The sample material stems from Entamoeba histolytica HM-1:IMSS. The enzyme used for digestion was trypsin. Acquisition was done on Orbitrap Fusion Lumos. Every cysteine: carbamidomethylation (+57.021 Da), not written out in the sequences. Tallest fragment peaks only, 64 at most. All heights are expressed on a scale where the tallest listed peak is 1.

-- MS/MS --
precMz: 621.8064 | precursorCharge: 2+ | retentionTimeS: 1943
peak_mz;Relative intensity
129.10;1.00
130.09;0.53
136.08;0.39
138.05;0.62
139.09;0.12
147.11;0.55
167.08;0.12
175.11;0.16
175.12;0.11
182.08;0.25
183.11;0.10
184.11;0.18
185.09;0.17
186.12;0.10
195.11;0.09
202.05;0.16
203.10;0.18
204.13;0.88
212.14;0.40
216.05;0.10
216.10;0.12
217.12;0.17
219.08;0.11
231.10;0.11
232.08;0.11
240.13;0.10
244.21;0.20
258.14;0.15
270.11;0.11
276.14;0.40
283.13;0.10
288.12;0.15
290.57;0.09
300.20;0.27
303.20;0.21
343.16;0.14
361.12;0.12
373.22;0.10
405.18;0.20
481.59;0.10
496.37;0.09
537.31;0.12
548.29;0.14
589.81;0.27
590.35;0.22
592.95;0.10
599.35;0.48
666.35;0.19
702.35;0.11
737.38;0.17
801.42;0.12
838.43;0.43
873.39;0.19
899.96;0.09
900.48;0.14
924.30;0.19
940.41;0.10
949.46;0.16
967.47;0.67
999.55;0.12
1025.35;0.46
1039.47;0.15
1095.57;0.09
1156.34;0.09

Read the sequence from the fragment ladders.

At charge 2+, a precursor m/z of 621.8064 gives a neutral mass of 1241.598 Da.

Stepping through the y ions from the C-terminus, beginning from water plus a proton (19.018):
y1 147.11: +128.09 = K
y2 204.13: +57.02 = G
y3 303.20: +99.07 = V
y5 537.31: +234.11 = maybe A + Y, or F + S, or H + P; order not shown
y6 666.35: +129.04 = E
y7 737.38: +71.03 = A
y8 838.43: +101.05 = T
y9 967.47: +129.04 = E
y10 1095.57: +128.10 = K
End of the y ladder to MH+: 147.04 = M(+15.99)

b ions: N-terminus first, starting mass one proton (1.007):
b2 276.14: +275.13 = maybe F + Q, or K + M(+15.99); order not shown
b3 405.18: +129.04 = E
b(n) 940.41: +535.23 = an open gap
b(n) 1039.47: +99.06 = V
Interval from the last b ion to the full peptide (MH+ less H2O): 185.12 = maybe G + K; order not shown

So far the sequence reads M[+15.9949]KETAE<234.11>VGK, with masses in place of the unread parts.

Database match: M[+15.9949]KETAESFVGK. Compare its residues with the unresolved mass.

234.11 Da is SF, whose residues add up to 234.100.
Its calculated mass is 1241.596 Da, and the precursor gives 1241.598.

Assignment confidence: high
Fragment annotation: 147.11 [y1 +K], 204.13 [y2 +G], 303.20 [y3 +V], 537.31 [y5 +SF], 666.35 [y6 +E], 737.38 [y7 +A], 838.43 [y8 +T], 967.47 [y9 +E], 1095.57 [y10 +K], 548.29 [y10(2+)], 276.14 [b2 +M[+15.9949]K], 405.18 [b3 +E], 940.41 [b8], 1039.47 [b9 +V], 129.10 [y1-H2O], 130.09 [y1-NH3], 186.12 [y2-H2O], 949.46 [y9-H2O], 212.14 [b2-CH4SO], 589.81 [prec-CH4SO(2+)], 270.11 [internal-AES-H2O], 288.12 [internal-AES]